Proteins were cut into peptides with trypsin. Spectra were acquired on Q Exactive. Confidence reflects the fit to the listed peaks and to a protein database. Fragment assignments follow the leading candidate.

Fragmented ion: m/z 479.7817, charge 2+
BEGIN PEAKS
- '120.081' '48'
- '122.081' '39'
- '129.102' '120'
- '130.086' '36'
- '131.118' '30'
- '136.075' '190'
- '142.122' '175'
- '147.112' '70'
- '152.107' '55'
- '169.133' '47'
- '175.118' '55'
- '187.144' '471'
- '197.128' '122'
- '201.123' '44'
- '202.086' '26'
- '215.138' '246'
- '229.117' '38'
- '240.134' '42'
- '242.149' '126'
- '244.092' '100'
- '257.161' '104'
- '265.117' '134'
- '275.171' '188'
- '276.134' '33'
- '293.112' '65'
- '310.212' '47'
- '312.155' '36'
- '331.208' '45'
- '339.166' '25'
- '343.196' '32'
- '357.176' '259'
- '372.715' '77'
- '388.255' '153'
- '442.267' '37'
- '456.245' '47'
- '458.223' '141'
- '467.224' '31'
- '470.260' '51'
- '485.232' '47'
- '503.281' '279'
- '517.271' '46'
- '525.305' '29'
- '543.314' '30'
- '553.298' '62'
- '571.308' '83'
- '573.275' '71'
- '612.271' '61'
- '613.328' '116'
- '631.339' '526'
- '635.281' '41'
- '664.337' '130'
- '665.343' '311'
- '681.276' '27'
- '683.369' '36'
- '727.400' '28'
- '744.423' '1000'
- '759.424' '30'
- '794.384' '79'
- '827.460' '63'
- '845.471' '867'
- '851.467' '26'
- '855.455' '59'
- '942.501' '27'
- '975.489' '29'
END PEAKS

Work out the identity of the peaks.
[(147.112, "y1"), (275.171, "y2"), (388.255, "y3"), (503.281, "y4"), (631.339, "y5"), (744.423, "y6"), (372.715, "y6^2"), (845.471, "y7"), (215.138, "b2"), (571.308, "b5"), (129.102, "y1-H2O"), (130.086, "y1-NH3"), (257.161, "y2-H2O"), (613.328, "y5-H2O"), (727.400, "y6-NH3"), (827.460, "y7-H2O"), (197.128, "b2-H2O"), (310.212, "b3-H2O"), (553.298, "b5-H2O"), (187.144, "a2"), (543.314, "a5"), (201.123, "internal-DI-CO"), (229.117, "internal-DI"), (242.149, "internal-IQ"), (244.092, "internal-QD"), (343.196, "internal-TIQ"), (357.176, "internal-IQD"), (458.223, "internal-TIQD"), (470.260, "internal-IQDI"), (485.232, "internal-QDIQ")]

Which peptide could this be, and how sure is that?
ITIQDIQK (almost certain, 99%)

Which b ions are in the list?
b2 and b5.

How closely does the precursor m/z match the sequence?
Theory gives m/z 479.7820; the error is then -0.7 ppm.

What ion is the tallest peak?
The ion observed at m/z 744.423 is y6. It represents the last 6 residues (IQDIQK), charge 1+.

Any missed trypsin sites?
No, none.